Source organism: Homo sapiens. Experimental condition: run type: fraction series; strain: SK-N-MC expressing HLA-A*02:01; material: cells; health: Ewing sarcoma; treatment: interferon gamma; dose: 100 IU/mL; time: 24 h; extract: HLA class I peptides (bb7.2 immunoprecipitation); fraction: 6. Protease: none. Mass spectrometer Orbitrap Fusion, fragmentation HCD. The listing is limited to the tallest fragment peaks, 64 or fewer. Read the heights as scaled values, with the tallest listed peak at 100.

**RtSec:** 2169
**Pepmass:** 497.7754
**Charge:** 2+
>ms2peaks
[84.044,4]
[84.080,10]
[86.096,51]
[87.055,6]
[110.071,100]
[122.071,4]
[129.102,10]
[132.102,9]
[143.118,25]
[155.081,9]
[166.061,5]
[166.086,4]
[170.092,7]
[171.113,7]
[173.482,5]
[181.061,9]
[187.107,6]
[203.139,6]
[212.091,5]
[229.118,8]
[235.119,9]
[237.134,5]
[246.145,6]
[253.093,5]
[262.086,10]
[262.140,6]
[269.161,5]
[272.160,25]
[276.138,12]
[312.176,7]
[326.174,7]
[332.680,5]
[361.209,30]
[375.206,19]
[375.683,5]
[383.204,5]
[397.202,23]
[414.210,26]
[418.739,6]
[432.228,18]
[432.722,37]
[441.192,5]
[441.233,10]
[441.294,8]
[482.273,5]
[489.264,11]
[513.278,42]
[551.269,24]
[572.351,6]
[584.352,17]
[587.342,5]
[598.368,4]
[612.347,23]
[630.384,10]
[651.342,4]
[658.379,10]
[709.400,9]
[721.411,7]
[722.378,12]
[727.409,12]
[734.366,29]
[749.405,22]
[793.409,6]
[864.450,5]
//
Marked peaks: 132.102 -> y1 +L, 246.145 -> y2 +N, 383.204 -> y3 +H, 482.273 -> y4 +V, 171.113 -> b2 +GL, 513.278 -> b5 +ARD, 612.347 -> b6 +V, 749.405 -> b7 +H, 375.206 -> b7++, 432.228 -> b8++ +N, 229.118 -> y2-NH3, 143.118 -> a2, 584.352 -> a6, 721.411 -> a7, 489.264 -> p-NH3++, 237.134 -> VH internal, 86.096 -> immonium L/I, 87.055 -> immonium N, 110.071 -> immonium H
Possible identities:
* GLARDVHNL: near certain, 99%
PTMs: none
Chemical formula: C42H71N15O13
Monoisotopic mass: 993.5356 Da
Error: +0.7 ppm
Cleavages seen: 5 of 8
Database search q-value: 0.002
From protein: Fibroblast growth factor receptor 3 (FGFR3, P22607)
Protein positions: 637-645